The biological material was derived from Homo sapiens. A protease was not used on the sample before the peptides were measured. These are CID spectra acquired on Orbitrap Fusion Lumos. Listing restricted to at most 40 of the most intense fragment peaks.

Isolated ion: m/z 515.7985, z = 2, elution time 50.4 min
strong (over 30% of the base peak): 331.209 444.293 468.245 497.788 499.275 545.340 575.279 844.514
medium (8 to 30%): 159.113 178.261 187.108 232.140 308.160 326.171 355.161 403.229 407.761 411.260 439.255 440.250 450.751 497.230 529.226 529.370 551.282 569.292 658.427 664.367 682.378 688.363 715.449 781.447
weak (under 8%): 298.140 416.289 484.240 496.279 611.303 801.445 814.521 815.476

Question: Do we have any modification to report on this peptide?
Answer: No modification to report.

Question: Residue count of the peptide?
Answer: 10 residues long.

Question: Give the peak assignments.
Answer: 232.140: y2 +GR, 331.209: y3 +V, 444.293: y4 +L, 545.340: y5 +T, 658.427: y6 +L, 715.449: y7 +G, 814.521: y8 +V, 407.761: y8(2+), 298.140: b3-H2O, 355.161: b4-H2O, 468.245: b5-H2O, 569.292: b6-H2O, 682.378: b7-H2O, 781.447: b8-H2O, 159.113: internal SV-CO, 187.108: internal SV

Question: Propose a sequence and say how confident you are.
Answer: ESVGLTLVGR (0.99)